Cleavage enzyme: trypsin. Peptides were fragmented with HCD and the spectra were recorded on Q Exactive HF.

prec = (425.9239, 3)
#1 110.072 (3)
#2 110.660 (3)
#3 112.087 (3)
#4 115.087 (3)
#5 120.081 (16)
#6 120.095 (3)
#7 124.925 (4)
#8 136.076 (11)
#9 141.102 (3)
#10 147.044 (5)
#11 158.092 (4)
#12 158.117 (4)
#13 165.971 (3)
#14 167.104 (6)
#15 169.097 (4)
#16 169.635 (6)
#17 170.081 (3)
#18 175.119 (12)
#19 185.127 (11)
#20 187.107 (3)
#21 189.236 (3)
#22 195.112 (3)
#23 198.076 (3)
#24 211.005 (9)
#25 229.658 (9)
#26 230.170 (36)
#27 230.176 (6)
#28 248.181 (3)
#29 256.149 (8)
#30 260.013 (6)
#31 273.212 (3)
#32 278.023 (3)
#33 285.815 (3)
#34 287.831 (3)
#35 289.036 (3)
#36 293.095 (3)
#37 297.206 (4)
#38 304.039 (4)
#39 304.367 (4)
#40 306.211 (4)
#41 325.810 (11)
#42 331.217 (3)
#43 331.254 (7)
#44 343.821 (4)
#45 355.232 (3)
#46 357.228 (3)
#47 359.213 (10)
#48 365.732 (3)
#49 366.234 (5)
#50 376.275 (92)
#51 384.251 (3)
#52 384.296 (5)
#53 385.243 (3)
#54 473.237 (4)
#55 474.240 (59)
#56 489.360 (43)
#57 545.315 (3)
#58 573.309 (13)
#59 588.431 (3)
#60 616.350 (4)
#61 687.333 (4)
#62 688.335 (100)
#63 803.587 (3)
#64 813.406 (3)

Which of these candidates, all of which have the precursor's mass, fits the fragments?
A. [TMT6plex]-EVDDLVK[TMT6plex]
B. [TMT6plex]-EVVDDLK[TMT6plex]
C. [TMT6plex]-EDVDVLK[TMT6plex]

Option C, [TMT6plex]-EDVDVLK[TMT6plex]. Matched ions (b and y): 5 for A, 3 for B and 7 for C.

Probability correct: 99%
Peak annotations: b4 688.335, y1 376.275, b2 474.240, y2 489.360, tag ion 230.170, b3 573.309, b1 359.213, a1 331.217, a3 545.315, y3 588.431